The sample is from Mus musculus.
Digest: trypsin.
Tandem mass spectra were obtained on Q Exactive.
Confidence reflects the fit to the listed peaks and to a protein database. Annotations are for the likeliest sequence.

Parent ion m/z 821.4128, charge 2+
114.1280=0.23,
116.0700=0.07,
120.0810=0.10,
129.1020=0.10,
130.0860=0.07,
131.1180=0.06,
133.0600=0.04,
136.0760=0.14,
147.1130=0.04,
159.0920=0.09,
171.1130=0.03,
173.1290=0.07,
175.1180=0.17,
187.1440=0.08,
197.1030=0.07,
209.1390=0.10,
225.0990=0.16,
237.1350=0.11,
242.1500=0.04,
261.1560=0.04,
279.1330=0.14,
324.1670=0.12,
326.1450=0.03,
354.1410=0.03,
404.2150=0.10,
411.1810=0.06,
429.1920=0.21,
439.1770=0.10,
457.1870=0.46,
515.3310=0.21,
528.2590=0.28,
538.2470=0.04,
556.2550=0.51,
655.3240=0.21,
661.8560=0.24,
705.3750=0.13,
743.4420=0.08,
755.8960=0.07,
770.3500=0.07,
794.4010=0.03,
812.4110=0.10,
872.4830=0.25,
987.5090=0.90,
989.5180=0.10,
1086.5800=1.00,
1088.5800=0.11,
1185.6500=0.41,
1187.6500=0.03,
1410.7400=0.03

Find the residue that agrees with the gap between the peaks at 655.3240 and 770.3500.
The gap is 115.0260, which matches asparagine (N) with deamidation, residue mass 115.0269.

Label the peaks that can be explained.
mz,ion
175.1180,y1
515.3310,y4
743.4420,y6
872.4830,y7
987.5090,y8
1086.5800,y9
1185.6500,y10
661.8560,y11(2+)
705.3750,y12(2+)
755.8960,y13(2+)
457.1870,b4
556.2550,b5
655.3240,b6
770.3500,b7
439.1770,b4-H2O
538.2470,b5-H2O
429.1920,a4
528.2590,a5
812.4110,parent-H2O(2+)
197.1030,int. SH-CO
209.1390,int. HV-CO
225.0990,int. SH
237.1350,int. HV
324.1670,int. SHV
326.1450,int. TSH

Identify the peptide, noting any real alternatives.
MTSHVVN[Deamidated]EIDNILR
Conf.: probable

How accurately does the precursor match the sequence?
The calculated m/z is 821.4169, so the error is -5.0 ppm.

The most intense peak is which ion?
At m/z 1086.5800: y9, corresponding to the last 9 residues (VNEIDNILR), charge 1+.